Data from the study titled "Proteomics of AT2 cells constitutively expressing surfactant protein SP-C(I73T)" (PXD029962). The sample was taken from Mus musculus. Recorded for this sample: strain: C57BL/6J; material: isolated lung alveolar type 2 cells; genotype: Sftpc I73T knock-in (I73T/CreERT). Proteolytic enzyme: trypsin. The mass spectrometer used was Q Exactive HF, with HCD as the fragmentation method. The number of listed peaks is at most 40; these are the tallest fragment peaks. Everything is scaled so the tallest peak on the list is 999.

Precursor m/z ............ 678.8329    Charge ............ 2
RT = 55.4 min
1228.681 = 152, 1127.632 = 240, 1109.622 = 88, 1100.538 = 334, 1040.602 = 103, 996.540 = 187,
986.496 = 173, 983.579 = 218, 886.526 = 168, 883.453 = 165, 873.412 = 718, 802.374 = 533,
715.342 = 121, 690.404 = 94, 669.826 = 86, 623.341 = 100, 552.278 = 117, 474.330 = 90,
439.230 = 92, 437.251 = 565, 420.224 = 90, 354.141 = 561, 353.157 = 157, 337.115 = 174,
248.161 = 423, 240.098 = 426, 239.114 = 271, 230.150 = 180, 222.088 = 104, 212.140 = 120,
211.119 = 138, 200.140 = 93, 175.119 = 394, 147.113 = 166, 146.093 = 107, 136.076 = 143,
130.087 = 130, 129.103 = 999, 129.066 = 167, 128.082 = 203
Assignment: QQNLASYDYVR
Confidence: 0.99
Formula: C59H89N17O20
Theoretical neutral mass: 1355.6470 Da
Precursor mass error: +3.1 ppm
Share of listed intensity explained: 50%
Bond coverage: 8 of 10
Source protein: Plectin (Plec, Q9QXS1)
Taxon: Mus musculus
Observed mass: 1355.651 Da
Fragment annotation: {"136.076": "imm Y", "175.119": "y1", "239.114": "b2-H2O", "240.098": "b2-NH3", "353.157": "b3-H2O", "354.141": "b3-NH3", "420.224": "y3-NH3", "437.251": "y3", "552.278": "y4", "669.826": "parent-H2O++", "715.342": "y5", "802.374": "y6", "873.412": "y7", "986.496": "y8", "1100.538": "y9"}